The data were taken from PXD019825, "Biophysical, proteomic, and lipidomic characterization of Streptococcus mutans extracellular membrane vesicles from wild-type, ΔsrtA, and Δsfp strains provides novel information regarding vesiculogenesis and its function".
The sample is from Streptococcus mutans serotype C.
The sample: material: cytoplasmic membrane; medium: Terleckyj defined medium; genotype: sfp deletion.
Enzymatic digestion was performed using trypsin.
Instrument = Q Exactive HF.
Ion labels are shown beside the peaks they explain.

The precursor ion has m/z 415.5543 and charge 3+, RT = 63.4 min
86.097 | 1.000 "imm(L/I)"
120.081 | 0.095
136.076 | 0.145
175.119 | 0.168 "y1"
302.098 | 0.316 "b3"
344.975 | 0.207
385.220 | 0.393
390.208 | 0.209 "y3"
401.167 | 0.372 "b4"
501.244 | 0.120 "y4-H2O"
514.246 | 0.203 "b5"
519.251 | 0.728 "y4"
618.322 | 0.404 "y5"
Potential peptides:
1) N[Deamidated]GEVLLVENTR [0.95]
Precursor mass error: +0.2 ppm; Explained intensity: 81%; Cleavages seen: 7 of 10; Protein match: Phosphoglycerate kinase (pgk, Q8DVV2); Location: 109-119; Residues the ladder does not order: N1-E3, N9-T10